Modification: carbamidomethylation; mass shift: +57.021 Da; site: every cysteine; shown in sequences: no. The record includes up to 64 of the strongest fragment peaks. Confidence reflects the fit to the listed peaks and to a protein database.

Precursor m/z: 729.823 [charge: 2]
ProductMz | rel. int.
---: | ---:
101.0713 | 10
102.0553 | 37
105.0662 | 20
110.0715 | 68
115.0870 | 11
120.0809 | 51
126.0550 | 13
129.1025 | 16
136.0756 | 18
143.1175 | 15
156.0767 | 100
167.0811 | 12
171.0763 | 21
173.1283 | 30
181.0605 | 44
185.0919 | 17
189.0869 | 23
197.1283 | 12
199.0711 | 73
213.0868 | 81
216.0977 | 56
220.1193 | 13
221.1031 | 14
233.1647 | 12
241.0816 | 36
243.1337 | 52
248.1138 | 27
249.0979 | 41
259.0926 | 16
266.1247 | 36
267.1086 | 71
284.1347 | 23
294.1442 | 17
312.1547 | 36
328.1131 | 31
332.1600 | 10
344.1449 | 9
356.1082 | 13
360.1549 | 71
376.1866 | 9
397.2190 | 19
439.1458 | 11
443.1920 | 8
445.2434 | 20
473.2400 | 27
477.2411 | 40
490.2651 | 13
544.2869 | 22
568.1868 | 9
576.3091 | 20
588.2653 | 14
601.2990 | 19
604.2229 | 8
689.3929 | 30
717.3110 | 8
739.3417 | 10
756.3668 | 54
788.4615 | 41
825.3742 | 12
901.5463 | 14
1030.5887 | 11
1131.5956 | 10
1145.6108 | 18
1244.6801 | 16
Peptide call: ESLEEDPDFLQH
Certainty: 0.90
Could also be: none close
Mods: none | Molecular formula: C63H91N15O25 | Bonds covered: 5 of 11 | Protein match: Monothiol glutaredoxin-3 (GRX3, Q03835) | Location: 235-246 | Species: Saccharomyces cerevisiae | Observed mass: 1457.631 Da | Termini: one end was not made by the enzyme
Labelled peaks:
y_1	156.0767
b_2-18	199.0711
internal-PDF	360.1549
y_2-17	267.1086
imm. H	110.0715
y_6	756.3668
imm. F	120.0809
a_1	102.0553
b_3-18	312.1547
y_2-18	266.1247
internal-DPD	328.1131
internal-PDFL	473.2400
a_2	189.0869
y_2	284.1347
y_4	544.2869
y_3	397.2190
internal-PDFLQ	601.2990
imm. Q	101.0713
y_6-17	739.3417
internal-DFL	376.1866

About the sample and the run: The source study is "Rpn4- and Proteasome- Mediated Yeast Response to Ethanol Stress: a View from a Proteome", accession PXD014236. The sample was sourced from Saccharomyces cerevisiae. Experimental condition: medium: YPD. Digested with trypsin. Spectrometer: Q Exactive HF.